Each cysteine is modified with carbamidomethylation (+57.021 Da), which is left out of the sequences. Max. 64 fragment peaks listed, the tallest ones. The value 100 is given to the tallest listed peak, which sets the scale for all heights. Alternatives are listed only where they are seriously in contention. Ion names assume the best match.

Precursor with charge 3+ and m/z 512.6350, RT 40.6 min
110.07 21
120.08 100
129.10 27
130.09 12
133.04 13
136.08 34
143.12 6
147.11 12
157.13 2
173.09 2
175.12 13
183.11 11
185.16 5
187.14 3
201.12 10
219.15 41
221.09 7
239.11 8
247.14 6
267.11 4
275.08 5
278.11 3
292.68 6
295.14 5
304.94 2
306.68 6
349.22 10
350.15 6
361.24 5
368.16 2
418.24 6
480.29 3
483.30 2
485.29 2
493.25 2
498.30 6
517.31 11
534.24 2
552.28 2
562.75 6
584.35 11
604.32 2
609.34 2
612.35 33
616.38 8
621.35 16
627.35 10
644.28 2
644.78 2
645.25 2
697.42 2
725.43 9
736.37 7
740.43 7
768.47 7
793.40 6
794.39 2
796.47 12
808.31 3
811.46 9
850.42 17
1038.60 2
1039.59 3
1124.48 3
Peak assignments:
612.35	b5+
129.10	y1-H2O+
110.07	Imm-H
130.09	y1-NH3+
147.11	y1+
796.47	b7+
584.35	a5+
627.35	y5+
811.46	y7+
725.43	b6+
768.47	a7+
740.43	y6+
350.15	int. EHT-H2O
306.68	b5++
498.30	y4+
185.16	a2+
361.24	y3+
480.29	y4-H2O+
1038.60	b9+
368.16	int. EHT
483.30	b4+
609.34	y5-H2O+
Peptide: VIRNELALEHTLK (70%) / VLRNELALEHTLK (30%)

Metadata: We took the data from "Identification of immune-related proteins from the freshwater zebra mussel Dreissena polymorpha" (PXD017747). Biological source: Dreissena polymorpha. Digest: trypsin. Spectra were acquired on Q Exactive HF.